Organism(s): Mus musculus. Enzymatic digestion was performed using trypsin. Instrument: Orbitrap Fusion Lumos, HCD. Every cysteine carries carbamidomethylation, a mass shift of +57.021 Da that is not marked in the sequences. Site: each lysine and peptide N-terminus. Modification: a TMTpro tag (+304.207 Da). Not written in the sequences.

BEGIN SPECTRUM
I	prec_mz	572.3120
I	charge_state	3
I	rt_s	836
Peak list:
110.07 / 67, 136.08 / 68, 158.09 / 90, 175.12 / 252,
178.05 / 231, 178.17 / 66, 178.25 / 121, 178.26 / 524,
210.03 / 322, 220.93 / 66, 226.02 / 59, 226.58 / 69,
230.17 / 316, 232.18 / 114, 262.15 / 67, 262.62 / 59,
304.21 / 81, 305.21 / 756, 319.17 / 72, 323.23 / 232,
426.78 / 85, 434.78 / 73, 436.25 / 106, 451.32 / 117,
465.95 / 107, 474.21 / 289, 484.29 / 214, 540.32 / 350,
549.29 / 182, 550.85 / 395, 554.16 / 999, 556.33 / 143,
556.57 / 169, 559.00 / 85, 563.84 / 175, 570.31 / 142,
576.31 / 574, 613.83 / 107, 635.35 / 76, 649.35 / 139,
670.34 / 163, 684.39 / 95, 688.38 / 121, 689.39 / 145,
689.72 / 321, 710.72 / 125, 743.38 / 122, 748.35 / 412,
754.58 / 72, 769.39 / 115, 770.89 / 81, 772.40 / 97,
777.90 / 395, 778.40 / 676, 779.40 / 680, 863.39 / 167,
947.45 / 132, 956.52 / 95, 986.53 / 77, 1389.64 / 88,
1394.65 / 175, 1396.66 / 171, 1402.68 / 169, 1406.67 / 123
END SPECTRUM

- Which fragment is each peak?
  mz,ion
175.12,y1 +R
262.15,y2 +S
319.17,y3 +G
576.31,y6 +SAV
748.35,y8 +GD
863.39,y9 +D
426.78,b2++ +KD
484.29,b3++ +D
570.31,b5++ +GD
613.83,b6++ +S
649.35,b7++ +A
158.09,y1-NH3
305.21,whole tag

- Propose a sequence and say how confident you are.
  KDDGDSAVGSR (very strong, 99%)

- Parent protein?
  Enhancer of mRNA-decapping protein 4 (Edc4, Q3UJB9), residues 932 to 942.

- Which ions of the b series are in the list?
  b2, b3, b5, b6 and b7.

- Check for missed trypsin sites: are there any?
  1 left uncut: after K1.